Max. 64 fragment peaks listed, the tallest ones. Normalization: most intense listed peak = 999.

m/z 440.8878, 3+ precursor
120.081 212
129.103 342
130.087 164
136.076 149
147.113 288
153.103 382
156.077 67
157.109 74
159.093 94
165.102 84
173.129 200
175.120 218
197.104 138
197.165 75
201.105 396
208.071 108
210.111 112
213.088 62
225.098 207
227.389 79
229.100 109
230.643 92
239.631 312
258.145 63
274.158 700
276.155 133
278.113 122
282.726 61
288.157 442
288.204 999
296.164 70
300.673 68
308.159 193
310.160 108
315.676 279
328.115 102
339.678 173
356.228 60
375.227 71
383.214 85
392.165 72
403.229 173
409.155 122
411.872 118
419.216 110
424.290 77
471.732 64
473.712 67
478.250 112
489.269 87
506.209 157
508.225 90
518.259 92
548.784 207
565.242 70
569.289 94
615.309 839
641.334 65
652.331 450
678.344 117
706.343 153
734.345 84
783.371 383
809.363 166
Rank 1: SHRPPMPDDLR (99%)
Share of listed intensity explained: 37% | Backbone bonds with an ion: 8 of 10 | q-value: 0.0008 | Protein match: DNA polymerase I (polA, P00582) | Location: 79-89 | Species: Escherichia coli | Precursor neutral mass: 1319.642 Da | Residues whose order the peaks leave open: S1-H2, R3-P4
Marked peaks: 157.11 [y1-18] | 175.12 [y1] | 197.10 [a2] | 225.10 [b2] | 239.63 [b4^2] | 288.16 [b5^2] | 288.20 [y2] | 308.16 [y5^2] | 328.12 [internal PDD] | 403.23 [y3] | 478.25 [b4] | 508.23 [b9-18^2] | 518.26 [y4] | 548.78 [y9^2] | 615.31 [y5] | 706.34 [b6]

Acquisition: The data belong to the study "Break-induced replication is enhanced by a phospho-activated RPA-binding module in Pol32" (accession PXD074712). The study's record names Escherichia coli and Saccharomyces cerevisiae. The sample: material: recombinant Trx-Pol32 RBM (aa 248-264) fusion protein expressed in E. coli; treatment: in vitro kinase reaction with TAP-tagged Cdc5. The peptides result from digestion with trypsin. Instrument used: Orbitrap Exploris 480. Fragmentation used: HCD.